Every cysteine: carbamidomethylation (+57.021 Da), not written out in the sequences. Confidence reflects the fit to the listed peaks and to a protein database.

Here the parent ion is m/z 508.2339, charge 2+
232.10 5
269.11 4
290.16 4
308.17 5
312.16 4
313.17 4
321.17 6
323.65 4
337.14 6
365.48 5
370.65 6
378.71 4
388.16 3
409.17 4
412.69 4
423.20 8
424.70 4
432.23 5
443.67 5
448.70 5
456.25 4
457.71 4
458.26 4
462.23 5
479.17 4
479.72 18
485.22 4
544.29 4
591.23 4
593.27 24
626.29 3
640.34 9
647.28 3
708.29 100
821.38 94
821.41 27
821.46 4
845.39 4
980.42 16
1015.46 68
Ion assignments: [(290.16, "b3-H2O"), (308.17, "b3"), (423.20, "b4"), (462.23, "y4"), (479.72, "y8^2"), (593.27, "y5"), (708.29, "y6"), (821.38, "y7"), (1015.46, "precursor")]
Call: GHIDMSAER
Estimated confidence: very strong, 99%
Elemental formula: C40H66N14O15S; Intensity explained: 66%; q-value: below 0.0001; Species: Caulobacter vibrioides; Measured neutral mass: 1014.453 Da; Cleavage: one end was not made by the enzyme

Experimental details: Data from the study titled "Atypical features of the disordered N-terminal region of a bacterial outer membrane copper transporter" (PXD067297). The sample was prepared from Caulobacter vibrioides NA1000. Enzymatic digestion was performed using trypsin. Note that the instrument was timsTOF Pro.